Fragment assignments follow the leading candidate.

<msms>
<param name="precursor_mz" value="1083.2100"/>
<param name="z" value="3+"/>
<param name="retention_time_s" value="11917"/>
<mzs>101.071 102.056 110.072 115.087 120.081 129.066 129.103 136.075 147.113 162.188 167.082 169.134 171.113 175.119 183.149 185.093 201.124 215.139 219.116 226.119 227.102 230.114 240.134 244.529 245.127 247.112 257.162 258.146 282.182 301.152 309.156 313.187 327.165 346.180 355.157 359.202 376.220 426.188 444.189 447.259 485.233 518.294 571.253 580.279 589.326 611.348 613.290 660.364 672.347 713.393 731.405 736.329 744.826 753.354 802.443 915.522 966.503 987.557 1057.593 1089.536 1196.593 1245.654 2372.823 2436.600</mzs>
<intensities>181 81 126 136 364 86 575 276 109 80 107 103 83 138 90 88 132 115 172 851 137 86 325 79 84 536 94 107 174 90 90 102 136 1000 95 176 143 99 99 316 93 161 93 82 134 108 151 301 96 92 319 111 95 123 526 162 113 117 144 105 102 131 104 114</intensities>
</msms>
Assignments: 346.180 = b3; 129.103 = y1-H2O; 247.112 = b2; 802.443 = y9; 731.405 = y8; 447.259 = y4; 660.364 = y7; 101.071 = imm(Q); 282.182 = b3-CH4SO; 219.116 = a2; 915.522 = y10; 518.294 = y5; 613.290 = int PTQSAQ; 1057.593 = y12; 376.220 = y3; 327.165 = int PTQ; 589.326 = y6; 1245.654 = y14; 147.113 = y1; 258.146 = y2-NH3; 444.189 = int SPQM; 672.347 = b6; 257.162 = y2-H2O; 485.233 = int PTQSA; 713.393 = y8-H2O; 301.152 = int ATQ; 309.156 = int PTQ-H2O
Sequences that fit:
#1 M[Oxidation]VVPTQSAQGTVIGSSPQMSGMAALAAAAAATQK | fairly confident
Calculated monoisotopic mass: 3246.6047 Da
Precursor mass error: +1.1 ppm
Protein: Host cell factor 1 (HCFC1, P51610)
Taxon: Homo sapiens
Order not fixed by the main ion series: M1-V2, P4-Q6, S7-S20, G21-M22, T32-Q33

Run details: Source organism: Homo sapiens. Conditions of this sample: material: peripheral blood mononuclear cells; treatment: untreated control; extract: nuclear proteins; method: Q Exactive LC-MS/MS. The peptides result from digestion with trypsin. Peptide fragmentation: HCD.